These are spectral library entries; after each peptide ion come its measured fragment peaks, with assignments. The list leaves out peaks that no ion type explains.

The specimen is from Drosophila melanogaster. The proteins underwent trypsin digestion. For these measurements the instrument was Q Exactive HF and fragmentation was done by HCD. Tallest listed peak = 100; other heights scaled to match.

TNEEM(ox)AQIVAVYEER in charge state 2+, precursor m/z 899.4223
175.119; I=14.28 (y1)
199.072; I=4.54 (b2-NH3)
216.098; I=27.66 (b2)
226.082; I=3.75 (internal NE-H2O)
244.091; I=3.53 (internal NE)
277.085; I=5.62 (internal EM(ox))
304.162; I=17.57 (y2)
327.132; I=4.00 (b3-H2O)
328.116; I=10.43 (b3-NH3)
345.143; I=15.26 (b3)
347.139; I=7.11 (internal M(ox)AQ)
373.138; I=5.41 (internal NEE)
388.118; I=13.68 (internal EEM(ox)-H2O)
406.130; I=5.91 (internal EEM(ox))
433.206; I=13.70 (y3)
456.175; I=5.35 (b4-H2O)
457.156; I=5.79 (b4-NH3)
474.186; I=11.43 (b4)
596.267; I=56.69 (y4)
603.208; I=5.07 (b5-H2O)
621.218; I=9.24 (b5)
674.247; I=4.75 (b6-H2O)
675.234; I=4.63 (b6-NH3)
692.261; I=8.58 (b6)
695.341; I=34.23 (y5)
766.374; I=76.27 (y6)
803.291; I=4.05 (b7-NH3)
820.320; I=8.82 (b7)
865.442; I=100.00 (y7)
933.406; I=9.72 (b8)
978.524; I=83.59 (y8)
1032.474; I=6.57 (b9)
1089.575; I=8.86 (y9-NH3)
1106.586; I=62.40 (y9)
1160.576; I=4.97 (y10-NH3)
1177.623; I=66.31 (y10)
1260.662; I=25.95 (y11-CH4SO)
1324.651; I=25.73 (y11)
1389.702; I=15.77 (y12-CH4SO)
1453.704; I=15.44 (y12)
1582.750; I=6.69 (y13)
Probability correct: 0.99